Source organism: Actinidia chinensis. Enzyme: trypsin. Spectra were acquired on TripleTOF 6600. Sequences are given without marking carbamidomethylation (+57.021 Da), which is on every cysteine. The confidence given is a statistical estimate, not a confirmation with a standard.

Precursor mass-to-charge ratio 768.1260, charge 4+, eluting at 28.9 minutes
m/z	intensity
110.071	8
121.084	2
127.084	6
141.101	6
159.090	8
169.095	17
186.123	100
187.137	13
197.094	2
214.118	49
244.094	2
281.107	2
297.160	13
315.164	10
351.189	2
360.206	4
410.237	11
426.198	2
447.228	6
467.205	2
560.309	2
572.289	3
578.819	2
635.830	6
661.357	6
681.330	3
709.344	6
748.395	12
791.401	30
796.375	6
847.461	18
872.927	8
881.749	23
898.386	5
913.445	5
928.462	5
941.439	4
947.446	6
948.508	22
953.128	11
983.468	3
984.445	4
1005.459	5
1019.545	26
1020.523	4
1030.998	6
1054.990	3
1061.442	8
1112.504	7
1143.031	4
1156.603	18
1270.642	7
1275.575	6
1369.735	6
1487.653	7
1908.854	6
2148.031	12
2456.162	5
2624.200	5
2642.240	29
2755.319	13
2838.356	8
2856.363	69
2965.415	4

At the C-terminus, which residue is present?
R (arginine).

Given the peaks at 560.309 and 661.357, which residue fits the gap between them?
The gap equals 101.048 and corresponds to threonine (T), which has a residue mass of 101.048.

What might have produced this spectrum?
1. NVTIWGNHSSTQYPDVNHATVSTISGQR (confidence 0.99)

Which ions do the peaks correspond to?
447.23 → y4+
560.31 → y5+
661.36 → y6+
748.40 → y7+
847.46 → y8+
948.51 → y9+
1019.55 → y10+
1156.60 → y11+
1270.64 → y12+
635.83 → y12++
1369.74 → y13+
791.40 → y15++
872.93 → y16++
1031.00 → y19++
2148.03 → y20+
1143.03 → y21++
2456.16 → y23+
2642.24 → y24+
2755.32 → y25+
2856.36 → y26+
214.12 → b2+
315.16 → b3+
928.46 → y17-NH3++
2624.20 → y24-H2O+
2838.36 → y26-H2O+
197.09 → b2-NH3+
297.16 → b3-H2O+
410.24 → b4-H2O+
186.12 → a2+
426.20 → internal PDVN
110.07 → imm(H)
159.09 → imm(W)